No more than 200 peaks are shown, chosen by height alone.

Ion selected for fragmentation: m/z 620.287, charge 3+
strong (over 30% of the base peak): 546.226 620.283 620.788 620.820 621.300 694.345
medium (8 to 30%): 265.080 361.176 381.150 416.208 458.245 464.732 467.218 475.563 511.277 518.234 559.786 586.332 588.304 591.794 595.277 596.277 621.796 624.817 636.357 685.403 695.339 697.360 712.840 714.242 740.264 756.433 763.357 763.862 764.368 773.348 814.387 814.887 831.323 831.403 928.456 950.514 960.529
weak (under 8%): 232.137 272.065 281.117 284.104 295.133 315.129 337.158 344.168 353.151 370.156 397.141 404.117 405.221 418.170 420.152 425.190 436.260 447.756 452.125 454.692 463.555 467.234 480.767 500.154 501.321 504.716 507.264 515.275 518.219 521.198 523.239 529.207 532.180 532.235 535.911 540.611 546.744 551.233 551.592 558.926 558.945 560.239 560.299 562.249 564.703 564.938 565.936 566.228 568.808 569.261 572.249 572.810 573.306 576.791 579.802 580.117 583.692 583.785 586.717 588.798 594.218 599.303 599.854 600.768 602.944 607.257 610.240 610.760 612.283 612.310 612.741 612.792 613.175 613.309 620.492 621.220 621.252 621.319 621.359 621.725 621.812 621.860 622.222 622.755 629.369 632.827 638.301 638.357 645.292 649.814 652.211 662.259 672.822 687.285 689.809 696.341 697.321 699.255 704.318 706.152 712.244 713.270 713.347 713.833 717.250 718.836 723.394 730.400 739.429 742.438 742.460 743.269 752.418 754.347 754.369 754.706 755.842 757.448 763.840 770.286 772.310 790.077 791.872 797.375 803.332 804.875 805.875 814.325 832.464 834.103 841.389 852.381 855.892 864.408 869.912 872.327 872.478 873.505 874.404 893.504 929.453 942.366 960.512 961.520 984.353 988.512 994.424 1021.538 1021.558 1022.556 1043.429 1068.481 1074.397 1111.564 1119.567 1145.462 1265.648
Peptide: MTTTC[Carbamidomethyl]QDAGHAVKPWR (prob. 0.90)
Modified residues: carbamidomethylation on C5
Share of listed intensity explained: 20%
Backbone bonds with an ion: 11 of 15
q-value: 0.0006
Neutral mass: 1857.839 Da
Specificity: one end was not made by the enzyme
Order taken from the database: Q6-D7, P14-R16
Labelled peaks: 458.25 y3, 586.33 y4, 685.40 y5, 756.43 y6, 893.50 y7, 950.51 y8, 1021.56 y9, 511.28 y9^2, 632.83 y11^2, 712.84 y12^2, 763.36 y13^2, 864.41 y15^2, 344.17 y2-NH3, 739.43 y6-NH3, 1119.57 y10-NH3, 559.79 y10-H2O^2, 704.32 y12-NH3^2, 754.35 y13-H2O^2, 804.88 y14-H2O^2, 855.89 y15-NH3^2, 620.28 prec^3, 713.35 y12^2 13C, 763.86 y13^2 13C, 764.37 y13^2 13C2, 1022.56 y9 13C

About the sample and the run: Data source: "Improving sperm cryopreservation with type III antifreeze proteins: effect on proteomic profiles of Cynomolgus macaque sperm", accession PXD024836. Sample conditions: organism: Macaca fascicularis; material: sperm. The protein sample was treated with trypsin for digestion. The spectra were recorded on timsTOF Pro.